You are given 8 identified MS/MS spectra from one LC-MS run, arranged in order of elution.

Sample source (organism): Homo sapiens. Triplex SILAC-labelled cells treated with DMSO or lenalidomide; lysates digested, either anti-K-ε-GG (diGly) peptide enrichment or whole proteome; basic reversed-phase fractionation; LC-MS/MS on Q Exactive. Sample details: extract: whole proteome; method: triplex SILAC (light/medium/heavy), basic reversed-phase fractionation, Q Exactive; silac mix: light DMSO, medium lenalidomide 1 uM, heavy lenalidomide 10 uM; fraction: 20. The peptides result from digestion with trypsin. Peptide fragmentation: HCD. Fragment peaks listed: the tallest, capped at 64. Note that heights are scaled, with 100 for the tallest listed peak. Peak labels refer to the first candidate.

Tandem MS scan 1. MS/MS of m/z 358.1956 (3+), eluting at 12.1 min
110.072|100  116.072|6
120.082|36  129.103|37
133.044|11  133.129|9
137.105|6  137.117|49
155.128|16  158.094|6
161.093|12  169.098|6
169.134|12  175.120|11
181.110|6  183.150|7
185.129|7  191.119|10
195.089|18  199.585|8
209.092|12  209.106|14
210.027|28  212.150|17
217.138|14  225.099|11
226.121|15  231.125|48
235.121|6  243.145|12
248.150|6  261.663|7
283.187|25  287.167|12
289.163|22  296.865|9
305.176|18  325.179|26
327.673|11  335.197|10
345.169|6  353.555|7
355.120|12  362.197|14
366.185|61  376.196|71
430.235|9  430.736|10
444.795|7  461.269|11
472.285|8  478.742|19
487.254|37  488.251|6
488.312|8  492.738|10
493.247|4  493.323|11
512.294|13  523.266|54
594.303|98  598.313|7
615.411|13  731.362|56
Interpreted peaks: 110.072 (immonium H), 120.082 (immonium F), 158.094 (y1-NH3), 175.120 (y1), 181.110 (internal-HA-CO), 209.106 (internal-HA), 243.145 (internal-NK), 289.163 (y3), 366.185 (y7^2), 376.196 (y4), 430.235 (y8^2), 461.269 (b4-H2O), 478.742 (y9-NH3^2), 487.254 (y9^2), 523.266 (y5), 594.303 (y6), 731.362 (y7)
Interpretation: VNKHAFSGGR
Est. probability: 99%
Theoretical neutral mass: 1071.5574 Da; Share of listed intensity explained: 50%

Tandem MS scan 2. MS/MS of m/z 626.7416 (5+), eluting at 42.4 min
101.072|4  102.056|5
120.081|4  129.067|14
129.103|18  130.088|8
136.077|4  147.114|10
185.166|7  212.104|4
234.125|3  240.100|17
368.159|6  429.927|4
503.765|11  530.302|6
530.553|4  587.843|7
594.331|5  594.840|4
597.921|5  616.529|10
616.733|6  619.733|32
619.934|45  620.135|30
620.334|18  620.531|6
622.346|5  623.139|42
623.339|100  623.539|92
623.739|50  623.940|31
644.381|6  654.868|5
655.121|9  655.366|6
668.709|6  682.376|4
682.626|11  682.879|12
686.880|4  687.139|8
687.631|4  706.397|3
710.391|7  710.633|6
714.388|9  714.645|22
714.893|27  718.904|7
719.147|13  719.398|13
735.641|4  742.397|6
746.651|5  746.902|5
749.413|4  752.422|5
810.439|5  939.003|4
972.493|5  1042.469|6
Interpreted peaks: 101.072 (immonium Q), 102.056 (a1), 129.103 (y1-H2O), 130.088 (y1-NH3), 136.077 (immonium Y), 147.114 (y1), 240.100 (b2-H2O), 368.159 (b3-H2O), 429.927 (y10^3), 587.843 (y9^2), 623.139 (p-H2O^5), 623.339 (p-NH3^5), 623.539 (p-NH3^5+i), 623.739 (p-NH3^5+2i), 623.940 (p-NH3^5+3i), 644.381 (y10^2), 668.709 (y16^3), 706.397 (y17^3), 749.413 (y18^3), 752.422 (y12^2)
Interpretation: EQQQIEKEIKEKDSELNQKRPQYIK
Est. probability: 90%
Theoretical neutral mass: 3128.6466 Da; Share of listed intensity explained: 50%

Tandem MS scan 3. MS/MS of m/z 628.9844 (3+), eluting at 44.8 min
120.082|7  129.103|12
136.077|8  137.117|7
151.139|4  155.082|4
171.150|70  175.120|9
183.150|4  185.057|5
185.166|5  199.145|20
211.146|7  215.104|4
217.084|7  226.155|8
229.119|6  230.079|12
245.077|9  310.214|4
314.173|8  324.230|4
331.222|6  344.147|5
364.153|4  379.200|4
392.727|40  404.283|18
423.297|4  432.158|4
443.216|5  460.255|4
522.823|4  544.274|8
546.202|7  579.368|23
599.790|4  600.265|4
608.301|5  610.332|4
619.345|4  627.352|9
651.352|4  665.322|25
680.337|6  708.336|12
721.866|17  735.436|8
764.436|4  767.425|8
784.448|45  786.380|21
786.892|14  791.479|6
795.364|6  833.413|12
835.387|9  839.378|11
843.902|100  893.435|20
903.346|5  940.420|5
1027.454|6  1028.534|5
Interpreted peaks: 171.150 (a2), 175.120 (y1), 183.150 (internal-PI-CO), 199.145 (b2), 211.146 (internal-PI), 215.104 (internal-VD), 217.084 (internal-DE-CO), 245.077 (internal-DE), 314.173 (b3), 331.222 (y2), 344.147 (internal-VDE), 392.727 (y6^2), 432.158 (internal-QGMD), 443.216 (b4), 544.274 (y9^2), 599.790 (y10-NH3^2), 608.301 (y10^2), 610.332 (internal-PINER), 665.322 (y11^2), 721.866 (y12^2), 767.425 (y6-NH3), 784.448 (y6), 786.380 (y13^2), 835.387 (y14-NH3^2), 843.902 (y14^2), 893.435 (y15^2)
Interpretation: VVDEINQGMDPINERR
Est. probability: 99%
Theoretical neutral mass: 1883.9160 Da; Share of listed intensity explained: 63%

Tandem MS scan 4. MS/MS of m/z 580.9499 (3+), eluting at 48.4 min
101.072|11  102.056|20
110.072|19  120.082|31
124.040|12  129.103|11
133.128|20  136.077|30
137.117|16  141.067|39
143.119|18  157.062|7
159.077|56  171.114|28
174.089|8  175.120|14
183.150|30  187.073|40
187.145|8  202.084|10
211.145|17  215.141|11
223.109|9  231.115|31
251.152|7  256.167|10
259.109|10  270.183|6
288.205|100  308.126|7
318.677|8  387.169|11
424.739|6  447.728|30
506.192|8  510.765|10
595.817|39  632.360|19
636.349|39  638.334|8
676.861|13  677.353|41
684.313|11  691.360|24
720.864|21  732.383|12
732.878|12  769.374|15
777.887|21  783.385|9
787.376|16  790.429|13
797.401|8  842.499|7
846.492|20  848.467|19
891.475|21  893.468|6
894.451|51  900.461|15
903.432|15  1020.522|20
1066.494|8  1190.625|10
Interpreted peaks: 102.056 (immonium E), 136.077 (immonium Y), 159.077 (a2), 175.120 (y1), 187.073 (b2), 288.205 (y2), 308.126 (internal-SYG), 510.765 (y8^2), 595.817 (y10^2), 677.353 (y11^2), 691.360 (y5), 720.864 (y12^2), 769.374 (y13-NH3^2), 777.887 (y13^2), 790.429 (y6), 891.475 (y7), 1020.522 (y8), 1190.625 (y10)
Interpretation: GENSYGLETVC[Carbamidomethyl]KDIR
Est. probability: 99%
Theoretical neutral mass: 1739.8148 Da; Share of listed intensity explained: 41%

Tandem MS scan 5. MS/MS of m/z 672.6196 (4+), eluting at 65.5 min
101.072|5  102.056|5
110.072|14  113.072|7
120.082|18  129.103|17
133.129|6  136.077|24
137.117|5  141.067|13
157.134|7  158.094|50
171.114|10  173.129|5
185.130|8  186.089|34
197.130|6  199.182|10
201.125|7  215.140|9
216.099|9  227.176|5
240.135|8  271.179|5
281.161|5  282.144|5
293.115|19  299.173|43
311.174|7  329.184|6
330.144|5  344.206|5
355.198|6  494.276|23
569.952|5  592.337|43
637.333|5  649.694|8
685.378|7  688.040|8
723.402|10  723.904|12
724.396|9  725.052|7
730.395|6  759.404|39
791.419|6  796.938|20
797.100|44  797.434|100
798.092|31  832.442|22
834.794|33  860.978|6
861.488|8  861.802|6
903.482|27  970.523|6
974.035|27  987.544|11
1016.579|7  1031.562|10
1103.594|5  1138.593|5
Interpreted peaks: 101.072 (immonium Q), 102.056 (immonium E), 120.082 (immonium F), 136.077 (immonium Y), 157.134 (internal-AL-CO), 158.094 (a2), 173.129 (internal-LS-CO), 185.130 (internal-AL), 186.089 (b2), 197.130 (internal-PV), 199.182 (internal-LL-CO), 201.125 (internal-LS), 216.099 (internal-SQ), 227.176 (internal-LL), 271.179 (a3), 281.161 (b3-H2O), 282.144 (b3-NH3), 299.173 (b3), 311.174 (internal-LSQ-H2O), 329.184 (internal-LSQ), 330.144 (internal-SQN), 355.198 (internal-PEK), 494.276 (y8^2), 592.337 (y10^2), 649.694 (y16^3), 723.402 (y12^2), 723.904 (y12^2+i), 730.395 (y18^3), 759.404 (y19^3), 796.938 (y13^2), 797.100 (y20^3), 797.434 (y20^3+i), 834.794 (y21^3), 860.978 (y14^2), 861.488 (y14^2+i), 970.523 (y8-NH3), 974.035 (y16^2), 987.544 (y8), 1138.593 (y19^2)
Interpretation: NALLSQNPEKFVYPVPYTTRPPR
Est. probability: 90%
Theoretical neutral mass: 2686.4231 Da; Share of listed intensity explained: 72%

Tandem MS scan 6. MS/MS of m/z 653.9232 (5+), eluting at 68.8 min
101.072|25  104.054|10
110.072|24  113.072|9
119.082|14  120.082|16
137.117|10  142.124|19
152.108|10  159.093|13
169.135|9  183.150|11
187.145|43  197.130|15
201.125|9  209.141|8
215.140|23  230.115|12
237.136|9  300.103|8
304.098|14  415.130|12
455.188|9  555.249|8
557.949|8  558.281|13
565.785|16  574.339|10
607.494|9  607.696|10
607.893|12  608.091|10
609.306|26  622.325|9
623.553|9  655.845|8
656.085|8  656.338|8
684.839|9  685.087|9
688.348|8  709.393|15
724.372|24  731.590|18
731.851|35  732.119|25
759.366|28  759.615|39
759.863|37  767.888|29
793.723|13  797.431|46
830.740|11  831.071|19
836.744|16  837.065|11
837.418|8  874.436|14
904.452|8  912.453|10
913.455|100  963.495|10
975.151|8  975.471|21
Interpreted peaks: 101.072 (immonium Q), 104.054 (immonium M), 110.072 (immonium H), 120.082 (immonium F), 159.093 (immonium W), 187.145 (a2), 197.130 (b2-H2O), 215.140 (b2), 304.098 (internal-GMD), 455.188 (internal-WMH), 557.949 (y15^3), 558.281 (y15^3+i), 565.785 (y10^2), 609.306 (y17^3), 622.325 (y11^2), 724.372 (y13^2), 767.888 (y14^2), 793.723 (y21^3), 904.452 (y17-H2O^2), 912.453 (y24^3), 913.455 (y17^2)
Interpretation: LTQGMDIQWMHVPGHSGFIGNEEADRLAR
Est. probability: 90%
Theoretical neutral mass: 3264.5557 Da; Share of listed intensity explained: 42%

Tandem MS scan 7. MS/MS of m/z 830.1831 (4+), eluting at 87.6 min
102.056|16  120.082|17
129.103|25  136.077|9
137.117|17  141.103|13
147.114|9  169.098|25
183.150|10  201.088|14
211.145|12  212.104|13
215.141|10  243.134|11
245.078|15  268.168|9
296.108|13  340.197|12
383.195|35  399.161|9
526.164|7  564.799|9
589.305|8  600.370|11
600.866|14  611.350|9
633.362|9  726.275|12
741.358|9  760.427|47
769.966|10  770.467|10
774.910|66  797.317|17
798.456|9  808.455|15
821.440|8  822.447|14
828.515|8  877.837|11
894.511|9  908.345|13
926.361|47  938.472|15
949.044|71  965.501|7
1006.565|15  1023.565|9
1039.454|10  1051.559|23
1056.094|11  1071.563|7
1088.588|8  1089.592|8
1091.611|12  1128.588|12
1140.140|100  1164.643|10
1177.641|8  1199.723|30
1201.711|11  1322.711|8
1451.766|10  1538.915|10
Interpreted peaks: 102.056 (immonium E), 120.082 (immonium F), 129.103 (y1-H2O), 136.077 (immonium Y), 141.103 (internal-PA-CO), 147.114 (y1), 169.098 (internal-PA), 183.150 (internal-IP-CO), 201.088 (internal-AE), 211.145 (internal-IP), 212.104 (internal-PN), 215.141 (internal-LT), 243.134 (internal-EI), 268.168 (internal-PAV), 296.108 (a2), 340.197 (internal-PNK), 383.195 (internal-PAVD), 526.164 (b4), 600.370 (y10^2), 726.275 (b6), 760.427 (y20^3), 769.966 (y13^2), 770.467 (y13^2+i), 797.317 (b7), 908.345 (b8-H2O), 926.361 (b8), 949.044 (y16^2), 1006.565 (y17^2), 1039.454 (b9), 1056.094 (y18^2), 1091.611 (y19^2), 1140.140 (y20^2), 1199.723 (y10), 1538.915 (y13)
Interpretation: C[Carbamidomethyl]YSDSLAEIPAVDPNFPNKPPLTFDIIRK
Est. probability: 90%
Theoretical neutral mass: 3316.6802 Da; Share of listed intensity explained: 65%

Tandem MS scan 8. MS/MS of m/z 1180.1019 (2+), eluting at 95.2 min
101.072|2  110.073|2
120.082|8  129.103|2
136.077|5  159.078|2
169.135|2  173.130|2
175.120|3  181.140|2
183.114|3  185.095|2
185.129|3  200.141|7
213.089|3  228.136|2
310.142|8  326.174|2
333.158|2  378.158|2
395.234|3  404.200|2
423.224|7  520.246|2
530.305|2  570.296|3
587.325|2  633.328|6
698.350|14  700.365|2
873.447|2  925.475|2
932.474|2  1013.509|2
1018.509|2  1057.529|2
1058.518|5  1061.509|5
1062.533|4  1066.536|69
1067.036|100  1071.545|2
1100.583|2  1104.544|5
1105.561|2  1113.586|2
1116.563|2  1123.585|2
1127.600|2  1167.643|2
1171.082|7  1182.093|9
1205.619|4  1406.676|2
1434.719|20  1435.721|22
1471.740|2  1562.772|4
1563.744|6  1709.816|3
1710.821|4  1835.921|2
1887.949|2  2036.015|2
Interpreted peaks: 101.072 (a1), 120.082 (immonium F), 136.077 (immonium Y), 175.120 (y1), 200.141 (a2), 228.136 (b2), 310.142 (internal-PPD), 326.174 (internal-PDL), 423.224 (internal-PPDL), 520.246 (b5-NH3), 530.305 (y4), 570.296 (internal-PPDLF), 633.328 (b6-NH3), 698.350 (internal-PPDLFQ), 925.475 (b8), 932.474 (y7), 1057.529 (y17-H2O^2), 1061.509 (y8), 1066.536 (y17^2), 1067.036 (y17^2+i), 1171.082 (p-H2O^2), 1434.719 (y11), 1435.721 (y11+i), 1562.772 (y12), 1709.816 (y13), 1710.821 (y13+i)
Interpretation: QVPPDLFQPYIEEIC[Carbamidomethyl]QNLR
Est. probability: 90%
Theoretical neutral mass: 2358.1678 Da; Share of listed intensity explained: 76%